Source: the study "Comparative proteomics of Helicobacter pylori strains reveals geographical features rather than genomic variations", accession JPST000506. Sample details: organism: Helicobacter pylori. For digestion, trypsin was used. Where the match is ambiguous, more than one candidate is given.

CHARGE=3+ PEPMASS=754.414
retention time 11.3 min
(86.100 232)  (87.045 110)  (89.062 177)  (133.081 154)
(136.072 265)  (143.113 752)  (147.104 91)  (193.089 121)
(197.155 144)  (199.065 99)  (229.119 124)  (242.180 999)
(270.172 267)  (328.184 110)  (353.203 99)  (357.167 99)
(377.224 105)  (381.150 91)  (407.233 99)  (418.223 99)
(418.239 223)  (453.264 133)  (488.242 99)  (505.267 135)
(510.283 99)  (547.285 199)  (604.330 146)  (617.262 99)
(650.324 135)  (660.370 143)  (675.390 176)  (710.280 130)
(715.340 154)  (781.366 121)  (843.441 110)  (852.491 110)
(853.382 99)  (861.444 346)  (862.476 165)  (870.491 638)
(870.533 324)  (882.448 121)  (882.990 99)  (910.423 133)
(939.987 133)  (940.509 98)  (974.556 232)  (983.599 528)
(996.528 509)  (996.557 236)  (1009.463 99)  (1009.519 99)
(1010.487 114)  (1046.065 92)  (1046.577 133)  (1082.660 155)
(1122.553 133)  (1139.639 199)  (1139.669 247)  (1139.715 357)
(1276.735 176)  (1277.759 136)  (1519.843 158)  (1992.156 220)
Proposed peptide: [+57.0215]-IVIDLMGADHGVLPIIEGVSR
Assignment confidence: 80%
Runners-up: none in contention
Peak identities: 242.180 [a2], 143.113 [a1], 870.491 [b8], 983.599 [y9], 996.528 [y19++], 270.172 [b2], 1139.669 [y11], 418.239 [y4], 547.285 [y5], 1276.735 [y12], 1519.843 [y15], 1082.660 [y10], 660.370 [y6], 1277.759 [y12 isotope], 453.264 [internal-PIIE], 1122.553 [b10], 939.987 [y18++], 1046.577 [y20++ isotope], 229.119 [internal-ID], 882.448 [y17++], 328.184 [internal-VID], 407.233 [internal-HGVL], 510.283 [internal-PIIEG], 1046.065 [y20++], 381.150 [internal-GADH]